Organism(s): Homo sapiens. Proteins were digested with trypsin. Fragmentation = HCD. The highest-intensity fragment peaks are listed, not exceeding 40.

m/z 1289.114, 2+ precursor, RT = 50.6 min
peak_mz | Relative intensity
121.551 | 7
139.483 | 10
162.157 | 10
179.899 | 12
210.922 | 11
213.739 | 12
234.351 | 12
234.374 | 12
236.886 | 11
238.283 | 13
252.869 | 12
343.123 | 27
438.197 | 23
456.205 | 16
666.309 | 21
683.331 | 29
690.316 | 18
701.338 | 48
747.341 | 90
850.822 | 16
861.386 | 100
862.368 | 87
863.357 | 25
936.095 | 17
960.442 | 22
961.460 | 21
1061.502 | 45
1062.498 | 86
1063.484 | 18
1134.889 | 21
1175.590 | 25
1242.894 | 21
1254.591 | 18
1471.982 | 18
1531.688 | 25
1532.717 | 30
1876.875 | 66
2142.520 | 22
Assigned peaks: 690.316 -> y6; 747.341 -> y7 +G; 861.386 -> y8 +N; 960.442 -> y9 +V; 1061.502 -> y10 +T; 1532.717 -> y14; 1876.875 -> y18; 701.338 -> b7; 343.123 -> b4-H2O; 456.205 -> b5-H2O; 683.331 -> b7-H2O
Match: GDSTLQVSSGLN(+0.98)ENLTVNGGGWNEK, doubtful; else GDSTLQVSSGLNENLTVN(+0.98)GGGWNEK, doubtful; else GDSTLQVSSGLNEN(+0.98)LTVNGGGWNEK, doubtful; else GDSTLQVSSGLNENLTVNGGGWNEK isolated at M+1, doubtful
Protein: Protein LYRIC (MTDH, Q86UE4) | Residues: 265-289 | Protein's organism: Homo sapiens | Measured neutral mass: 2576.213 Da